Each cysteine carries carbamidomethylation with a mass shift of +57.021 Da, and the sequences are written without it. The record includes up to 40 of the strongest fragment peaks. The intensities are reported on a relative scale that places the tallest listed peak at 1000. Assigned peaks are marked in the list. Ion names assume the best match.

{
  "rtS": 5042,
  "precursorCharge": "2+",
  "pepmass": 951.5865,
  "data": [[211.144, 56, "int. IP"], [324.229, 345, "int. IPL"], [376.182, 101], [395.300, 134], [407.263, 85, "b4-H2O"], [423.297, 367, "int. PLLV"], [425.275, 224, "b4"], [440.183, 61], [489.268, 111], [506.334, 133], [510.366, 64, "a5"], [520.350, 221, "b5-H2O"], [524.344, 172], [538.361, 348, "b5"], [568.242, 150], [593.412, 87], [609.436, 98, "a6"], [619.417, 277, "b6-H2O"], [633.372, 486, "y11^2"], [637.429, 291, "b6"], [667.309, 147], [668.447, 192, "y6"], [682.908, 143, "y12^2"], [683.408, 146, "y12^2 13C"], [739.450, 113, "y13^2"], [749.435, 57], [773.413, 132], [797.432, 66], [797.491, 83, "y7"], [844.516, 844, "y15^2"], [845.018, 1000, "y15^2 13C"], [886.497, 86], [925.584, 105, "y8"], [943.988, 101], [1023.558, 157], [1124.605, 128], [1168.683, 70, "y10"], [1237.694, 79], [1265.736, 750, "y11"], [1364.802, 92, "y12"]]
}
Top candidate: TIPLLVPGWKEPIIIGR (99%)
Modifications: none; Precursor error: +4.3 ppm; Share of listed intensity explained: 77%; Observed mass: 1901.158 Da; Residues whose order the peaks leave open: T1-I2, P3-L4, G8-W9, P12-R17

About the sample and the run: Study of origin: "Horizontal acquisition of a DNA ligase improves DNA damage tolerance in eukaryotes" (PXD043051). Biological source: Adineta vaga. The sample: material: whole animal soluble protein extract. Proteins were digested with trypsin. Analysis was carried out on timsTOF Pro.